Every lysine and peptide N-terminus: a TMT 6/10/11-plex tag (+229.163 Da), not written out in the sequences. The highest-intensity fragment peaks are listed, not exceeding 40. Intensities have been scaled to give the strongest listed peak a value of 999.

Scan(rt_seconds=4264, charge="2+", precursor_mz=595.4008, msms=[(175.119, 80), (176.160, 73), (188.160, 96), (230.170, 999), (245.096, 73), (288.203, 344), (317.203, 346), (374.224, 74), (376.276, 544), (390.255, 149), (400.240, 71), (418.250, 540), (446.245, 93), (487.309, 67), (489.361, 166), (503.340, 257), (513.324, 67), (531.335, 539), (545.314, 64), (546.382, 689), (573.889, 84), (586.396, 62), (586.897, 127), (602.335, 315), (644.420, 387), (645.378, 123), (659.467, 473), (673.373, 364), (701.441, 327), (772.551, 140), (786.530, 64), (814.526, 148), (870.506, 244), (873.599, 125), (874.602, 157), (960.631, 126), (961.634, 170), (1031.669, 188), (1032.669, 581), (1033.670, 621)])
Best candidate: STLIGLK
ID confidence: likely
Runners-up: STILGLK - unlikely
These differ only by I and L, which have the same mass.
Fragment matches (top candidate): {"230.170": "cleaved tag", "317.203": "b1", "376.276": "y1", "390.255": "a2", "400.240": "b2-H2O", "418.250": "b2", "489.361": "y2", "503.340": "a3", "513.324": "b3-H2O", "531.335": "b3", "546.382": "y3", "586.396": "precursor-H2O^2", "644.420": "b4", "659.467": "y4", "701.441": "b5", "772.551": "y5", "786.530": "a6", "814.526": "b6", "873.599": "y6"}
Probably mixed in: SEVGAPM(ox)PGTVIDIR, 3+, precursor 596.32. Ions: y1 175.119, y2 288.203, b2 446.245, b3 545.314, b4 602.335, b5 673.373, y8 870.506

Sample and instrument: The biological material was derived from Drosophila melanogaster. Experimental condition: run type: fraction series; strain: w1118; material: thorax (skeletal muscle), male; mixed conditions: age 1 week and 8 weeks; fraction: 14. The protein sample was treated with trypsin for digestion. MS/MS on Orbitrap Fusion, fragmentation by HCD.